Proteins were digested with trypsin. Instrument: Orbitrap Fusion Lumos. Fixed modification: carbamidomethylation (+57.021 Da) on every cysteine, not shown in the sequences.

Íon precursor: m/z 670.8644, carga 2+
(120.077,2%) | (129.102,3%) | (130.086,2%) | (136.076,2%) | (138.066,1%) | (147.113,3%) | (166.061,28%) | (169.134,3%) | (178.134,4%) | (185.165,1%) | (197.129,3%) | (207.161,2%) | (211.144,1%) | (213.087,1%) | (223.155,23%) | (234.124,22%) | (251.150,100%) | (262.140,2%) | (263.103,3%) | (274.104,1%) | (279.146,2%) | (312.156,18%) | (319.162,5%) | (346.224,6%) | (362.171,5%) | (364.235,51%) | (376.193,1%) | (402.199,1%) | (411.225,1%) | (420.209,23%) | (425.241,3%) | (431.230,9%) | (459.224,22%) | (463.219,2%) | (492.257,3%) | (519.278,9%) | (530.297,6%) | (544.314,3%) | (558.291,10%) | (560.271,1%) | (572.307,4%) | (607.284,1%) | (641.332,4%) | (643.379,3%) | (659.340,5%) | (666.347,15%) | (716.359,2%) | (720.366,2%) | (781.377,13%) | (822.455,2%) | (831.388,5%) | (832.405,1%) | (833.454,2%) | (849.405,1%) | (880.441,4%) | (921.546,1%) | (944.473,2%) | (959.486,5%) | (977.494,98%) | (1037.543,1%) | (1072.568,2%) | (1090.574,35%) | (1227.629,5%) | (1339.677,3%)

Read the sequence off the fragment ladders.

Taking the precursor at m/z 670.8644 with its charge of 2+, we get a neutral mass of 1339.714 Da.

y ladder from the C-terminus, baseline water + proton = 19.018:
y1 147.113: +128.095 = K
y2 262.140: +115.027 = D
y3 319.162: +57.022 = G
y4 420.209: +101.047 = T
y5 519.278: +99.069 = V
y6 666.347: +147.069 = F
y7 781.377: +115.030 = D
y8 880.441: +99.064 = V
y9 977.494: +97.053 = P
y10 1090.574: +113.080 = L/I
y11 1227.629: +137.055 = H
From the end of the y ladder to the whole peptide (MH+): 113.09 = L/I

b series from the N-terminal end, starting value H+ (1.007):
b2 251.150: +250.143 = tentatively H + L/I, order unknown
b3 364.235: +113.085 = L/I
b(n) 822.455: +458.220 = an unresolved gap

Match: IHLPVDFVTGDK, calculated mass 1339.714 Da. Telling L from I takes more than these masses.

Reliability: 0.99
Peak identities: 147.113 y1, 262.140 y2, 319.162 y3, 420.209 y4, 519.278 y5, 666.347 y6, 781.377 y7, 880.441 y8, 977.494 y9, 1090.574 y10, 1227.629 y11, 251.150 b2, 364.235 b3, 822.455 b7, 129.102 y1-H2O, 130.086 y1-NH3, 402.199 y4-H2O, 959.486 y9-H2O, 1072.568 y10-H2O, 346.224 b3-H2O, 223.155 a2, 169.134 PV-CO internal, 197.129 PV internal, 211.144 LP internal, 263.103 DF internal, 274.104 TGD internal, 312.156 PVD internal, 362.171 VDF internal, 425.241 LPVD internal, 459.224 PVDF internal, 463.219 DFVT internal, 558.291 PVDFV internal, 659.340 PVDFVT internal